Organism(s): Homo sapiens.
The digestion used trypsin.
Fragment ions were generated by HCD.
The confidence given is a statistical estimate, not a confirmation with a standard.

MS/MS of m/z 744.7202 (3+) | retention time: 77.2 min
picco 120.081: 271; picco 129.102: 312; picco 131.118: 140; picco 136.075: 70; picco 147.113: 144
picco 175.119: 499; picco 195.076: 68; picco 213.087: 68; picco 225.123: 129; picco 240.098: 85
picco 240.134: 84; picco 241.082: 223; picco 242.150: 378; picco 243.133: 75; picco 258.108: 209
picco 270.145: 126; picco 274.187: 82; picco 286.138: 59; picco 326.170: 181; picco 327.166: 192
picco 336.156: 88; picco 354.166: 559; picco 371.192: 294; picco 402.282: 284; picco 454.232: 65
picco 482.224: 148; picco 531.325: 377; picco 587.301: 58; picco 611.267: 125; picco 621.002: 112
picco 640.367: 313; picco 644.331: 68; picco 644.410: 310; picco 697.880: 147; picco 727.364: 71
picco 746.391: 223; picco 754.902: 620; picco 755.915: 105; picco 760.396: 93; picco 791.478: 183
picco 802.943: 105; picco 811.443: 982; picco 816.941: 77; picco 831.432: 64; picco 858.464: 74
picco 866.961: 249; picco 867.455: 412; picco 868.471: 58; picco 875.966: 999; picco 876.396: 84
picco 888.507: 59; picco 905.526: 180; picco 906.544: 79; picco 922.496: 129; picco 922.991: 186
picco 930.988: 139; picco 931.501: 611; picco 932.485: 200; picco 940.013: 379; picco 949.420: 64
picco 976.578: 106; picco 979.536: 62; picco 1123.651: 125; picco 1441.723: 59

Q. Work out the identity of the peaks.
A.
imm F 120.081
y1+ 175.119
a2+ 213.087
int. EL-H2O 225.123
int. QE-H2O 240.098
b2+ 241.082
int. LQ 242.150
int. EL 243.133
int. QE 258.108
y2+ 274.187
a3+ 326.170
b3-H2O+ 336.156
b3+ 354.166
int. ELQ 371.192
y3+ 402.282
a4+ 454.232
b4+ 482.224
y4+ 531.325
b5+ 611.267
y10++ 640.367
y5+ 644.410
y11++ 697.880
y12-NH3++ 746.391
y12++ 754.902
y6+ 791.478
y13++ 811.443
y14-H2O++ 866.961
y14-NH3++ 867.455
y14++ 875.966
y7+ 905.526
y15-H2O++ 930.988

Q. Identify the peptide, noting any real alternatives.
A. [Gln->pyro-Glu]-QELQELNDRFANFIEKVR
Chance of being right: 0.99